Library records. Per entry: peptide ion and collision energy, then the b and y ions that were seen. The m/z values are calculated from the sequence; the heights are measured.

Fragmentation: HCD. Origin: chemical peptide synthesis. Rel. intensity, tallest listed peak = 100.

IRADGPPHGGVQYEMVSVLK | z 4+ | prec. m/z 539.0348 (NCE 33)
147.11 29 (y1)
260.20 24 (y2)
305.67 8 (b6++)
359.27 5 (y3)
422.72 10 (b8++)
446.30 32 (y4)
451.24 11 (b9++)
456.26 17 (b4)
479.75 61 (b10++)
513.28 13 (b5)
529.28 82 (b11++)
545.37 34 (y5)
593.31 100 (b12++)
610.33 5 (b6)
674.84 23 (b13++)
676.41 47 (y6)
707.38 4 (b7)
739.36 24 (b14++)
804.88 2 (b15++)
805.45 15 (y7)
844.44 9 (b8)
968.51 6 (y8)
1057.55 1 (b11)

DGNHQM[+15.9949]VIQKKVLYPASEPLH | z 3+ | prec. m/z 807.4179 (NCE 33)
156.08 100 (y1)
173.06 1 (b2)
269.16 7 (y2)
350.13 2 (b6++)
366.21 58 (y3)
375.69 4 (y7++)
399.66 2 (b7++)
424.16 13 (b4)
456.21 1 (b8++)
457.22 1 (y8++)
495.26 3 (y4)
520.23 2 (b9++)
552.22 14 (b5)
582.29 7 (y5)
627.35 2 (y11++)
648.33 11 (b11++)
653.33 4 (y6)
691.40 2 (y12++)
697.86 10 (b12++)
699.25 9 (b6)
750.38 48 (y7)
754.41 8 (b13++)
755.42 3 (y13++)
798.32 12 (b7)
811.97 1 (y14++)
835.94 9 (b14++)
911.40 9 (b8)
913.44 14 (y8)
919.98 1 (b16++)
1026.53 9 (y9)
1028.02 3 (b18++)
1039.46 5 (b9)
1125.59 6 (y10)
1133.09 1 (b20++)
1167.56 1 (b10)
1253.69 2 (y11)

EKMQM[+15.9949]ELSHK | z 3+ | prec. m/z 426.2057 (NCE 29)
147.11 32 (y1)
242.65 18 (y4++)
284.17 40 (y2)
371.20 100 (y3)
380.69 8 (y6++)
389.19 5 (b3)
444.72 7 (y7++)
484.29 73 (y4)
510.24 22 (y8++)
574.28 17 (y9++)
613.33 40 (y5)
760.37 17 (y6)

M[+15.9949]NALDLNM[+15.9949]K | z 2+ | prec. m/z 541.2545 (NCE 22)
147.11 7 (y1)
262.09 86 (b2)
294.15 10 (y2)
333.12 89 (b3)
375.20 1 (y6++)
408.19 31 (y3)
410.72 1 (y7++)
446.21 26 (b4)
467.74 1 (y8++)
521.28 40 (y4)
561.23 20 (b5)
636.30 92 (y5)
674.32 7 (b6)
749.39 100 (y6)
788.36 3 (b7)
820.42 65 (y7)
934.47 14 (y8)

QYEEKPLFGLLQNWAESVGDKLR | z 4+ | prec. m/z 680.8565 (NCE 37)
175.12 31 (y1)
288.20 15 (y2)
292.13 7 (b2)
294.68 12 (y5++)
344.21 8 (y6++)
387.73 14 (y7++)
416.30 58 (y3)
452.25 7 (y8++)
487.77 20 (y9++)
531.32 11 (y4)
580.81 21 (y10++)
588.35 94 (y5)
637.83 12 (y11++)
659.86 9 (b11++)
687.41 42 (y6)
701.86 9 (y12++)
758.40 12 (y13++)
774.45 81 (y7)
843.45 14 (y15++)
903.49 100 (y8)
916.99 6 (y16++)
974.53 95 (y9)
1017.50 7 (b17++)
1022.05 6 (y18++)
1160.61 32 (y10)
1274.65 20 (y11)

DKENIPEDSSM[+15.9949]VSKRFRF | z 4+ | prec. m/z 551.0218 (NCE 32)
166.09 51 (y1)
244.13 8 (b2)
322.19 3 (y2)
373.17 8 (b3)
420.89 4 (y10+++)
459.23 10 (y11+++)
470.28 6 (y7++)
487.21 56 (b4)
534.60 100 (y13+++)
543.80 4 (y8++)
572.29 15 (y14+++)
587.31 13 (y9++)
600.30 48 (b5)
630.83 33 (y10++)
679.33 9 (b17+++)
688.34 72 (y11++)
752.86 52 (y12++)
801.39 67 (y13++)

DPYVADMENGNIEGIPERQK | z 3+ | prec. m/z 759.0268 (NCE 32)
147.11 8 (y1)
213.09 31 (b2)
329.19 8 (y5++)
376.15 66 (b3)
431.27 8 (y3)
475.22 18 (b4)
546.26 10 (b5)
560.32 2 (y4)
592.33 2 (y10++)
657.37 100 (y5)
661.28 3 (b6)
677.86 6 (y12++)
742.38 6 (y13++)
770.45 2 (y6)
792.32 3 (b7)
807.90 10 (y14++)
827.47 32 (y7)
865.41 13 (y15++)
900.93 45 (y16++)
921.37 2 (b8)
950.47 17 (y17++)
956.52 25 (y8)
1032.00 3 (y18++)
1069.60 8 (y9)
1183.64 6 (y10)
1206.47 3 (b11)

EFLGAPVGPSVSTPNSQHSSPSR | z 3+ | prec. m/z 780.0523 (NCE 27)
175.12 1 (y1)
262.15 1 (y2)
277.12 17 (b2)
359.20 4 (y3)
390.20 3 (b3)
446.24 2 (y4)
447.22 4 (b4)
518.26 12 (b5)
533.27 3 (y5)
548.76 5 (y10++)
599.28 1 (y11++)
642.80 3 (y12++)
670.33 3 (y6)
692.33 2 (y13++)
714.38 1 (b7)
735.85 2 (y14++)
784.38 15 (y15++)
798.39 1 (y7)
812.89 34 (y16++)
862.42 5 (y17++)
885.42 1 (y8)
910.95 100 (y18++)
946.47 6 (y19++)
946.96 5 (b19++)
974.98 13 (y20++)
1031.52 5 (y21++)
1096.51 8 (y10)
1197.56 2 (y11)
1284.59 6 (y12)
1383.66 1 (y13)
1624.77 1 (y16)

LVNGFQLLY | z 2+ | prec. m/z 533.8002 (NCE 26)
182.08 100 (y1)
295.17 28 (y2)
659.35 16 (b6)
772.44 43 (b7)
885.52 19 (b8)

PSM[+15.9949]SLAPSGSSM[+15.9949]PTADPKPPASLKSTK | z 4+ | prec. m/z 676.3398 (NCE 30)
147.11 6 (y1)
185.09 4 (b2)
332.13 5 (b3)
335.19 4 (y3)
419.16 6 (b4)
464.78 40 (y9++)
513.29 17 (y15+++)
532.24 13 (b5)
562.30 6 (y16+++)
577.35 38 (y11++)
591.31 5 (y17+++)
603.28 48 (b6)
634.86 2 (y12++)
700.33 5 (b7)
700.69 19 (y21+++)
720.91 6 (y14++)
724.37 3 (y22+++)
769.43 100 (y15++)
787.37 5 (b8)
842.95 7 (y16++)
844.39 8 (b9)
886.47 6 (y17++)
928.55 34 (y9)
958.49 6 (y19++)
1002.01 4 (y20++)
1018.45 5 (b11)
1153.69 14 (y11)